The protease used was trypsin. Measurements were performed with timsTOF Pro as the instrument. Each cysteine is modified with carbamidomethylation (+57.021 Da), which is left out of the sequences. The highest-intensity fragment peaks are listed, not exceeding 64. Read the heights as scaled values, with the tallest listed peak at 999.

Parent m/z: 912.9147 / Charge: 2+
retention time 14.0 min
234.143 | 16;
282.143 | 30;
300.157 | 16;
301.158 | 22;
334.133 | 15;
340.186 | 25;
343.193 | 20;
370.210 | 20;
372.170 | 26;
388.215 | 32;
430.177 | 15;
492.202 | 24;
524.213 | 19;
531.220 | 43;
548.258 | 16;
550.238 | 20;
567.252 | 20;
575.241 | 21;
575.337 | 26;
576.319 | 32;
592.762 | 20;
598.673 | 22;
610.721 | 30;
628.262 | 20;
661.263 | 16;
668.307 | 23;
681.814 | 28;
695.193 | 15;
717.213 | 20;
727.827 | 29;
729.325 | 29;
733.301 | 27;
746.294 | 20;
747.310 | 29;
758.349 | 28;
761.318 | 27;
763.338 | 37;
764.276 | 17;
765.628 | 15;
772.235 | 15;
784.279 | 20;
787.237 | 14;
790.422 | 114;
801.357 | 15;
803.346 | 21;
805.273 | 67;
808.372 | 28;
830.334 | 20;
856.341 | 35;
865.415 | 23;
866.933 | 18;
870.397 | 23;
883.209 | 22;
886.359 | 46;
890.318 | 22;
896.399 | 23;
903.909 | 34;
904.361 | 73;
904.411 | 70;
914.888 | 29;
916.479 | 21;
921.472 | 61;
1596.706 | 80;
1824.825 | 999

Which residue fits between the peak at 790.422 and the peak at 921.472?
gap=131.050; residue=methionine (M); residue mass=131.040

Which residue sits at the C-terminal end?
Lysine (K).

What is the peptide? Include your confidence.
1) EVAACCNVMSQEIVSK, confident, 99%

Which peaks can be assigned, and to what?
y2 = 234.143; y5 = 575.337; y7 = 790.422; y8 = 921.472; y12^2 = 727.827; y13^2 = 763.338; y14 = 1596.706; b3 = 300.157; b5 = 531.220; b8 = 904.361; b3-18 = 282.143; b8-18 = 886.359; precursor-18^2 = 903.909; precursor-17^2 = 904.411; precursor = 1824.825

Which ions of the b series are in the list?
b3, b5 and b8.

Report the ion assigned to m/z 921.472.
mz=921.472; ion=y8; description=the last 8 residues (MSQEIVSK), charge 1+

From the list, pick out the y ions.
y2, y5, y7, y8, y12, y13 and y14.